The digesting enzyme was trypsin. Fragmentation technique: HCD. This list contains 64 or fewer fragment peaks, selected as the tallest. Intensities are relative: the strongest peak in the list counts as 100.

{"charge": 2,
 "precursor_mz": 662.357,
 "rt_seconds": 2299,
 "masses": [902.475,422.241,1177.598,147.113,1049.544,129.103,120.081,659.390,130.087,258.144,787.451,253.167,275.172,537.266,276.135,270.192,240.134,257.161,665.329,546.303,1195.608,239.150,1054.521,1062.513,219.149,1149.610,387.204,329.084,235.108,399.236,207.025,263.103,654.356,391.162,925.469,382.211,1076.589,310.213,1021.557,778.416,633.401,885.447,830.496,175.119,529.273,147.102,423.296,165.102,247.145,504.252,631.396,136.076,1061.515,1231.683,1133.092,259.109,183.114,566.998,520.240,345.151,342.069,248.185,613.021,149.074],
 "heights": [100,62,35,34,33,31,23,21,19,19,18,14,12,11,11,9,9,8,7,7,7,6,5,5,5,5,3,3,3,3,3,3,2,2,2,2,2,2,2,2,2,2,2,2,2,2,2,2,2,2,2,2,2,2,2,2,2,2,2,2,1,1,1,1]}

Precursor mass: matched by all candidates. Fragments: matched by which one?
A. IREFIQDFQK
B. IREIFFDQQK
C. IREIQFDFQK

It is A, IREFIQDFQK. The number of matched b and y ions is 16 for A, 10 for B and 12 for C.

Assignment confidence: near certain, 99%
Annotated peaks: 120.081: imm F, 129.103: y1-H2O, 130.087: y1-NH3, 147.113: y1, 235.108: int DF-CO, 253.167: b2-NH3, 257.161: y2-H2O, 258.144: y2-NH3, 263.103: int DF, 270.192: b2, 275.172: y2, 276.135: int FQ, 382.211: b3-NH3, 391.162: int QDF, 399.236: b3, 422.241: y3, 520.240: y4-NH3, 529.273: b4-NH3, 537.266: y4, 546.303: b4, 631.396: a5, 659.390: b5, 665.329: y5, 778.416: y6, 787.451: b6, 885.447: b7-NH3, 902.475: b7, 925.469: y7, 1049.544: b8, 1054.521: y8, 1149.610: a9, 1177.598: b9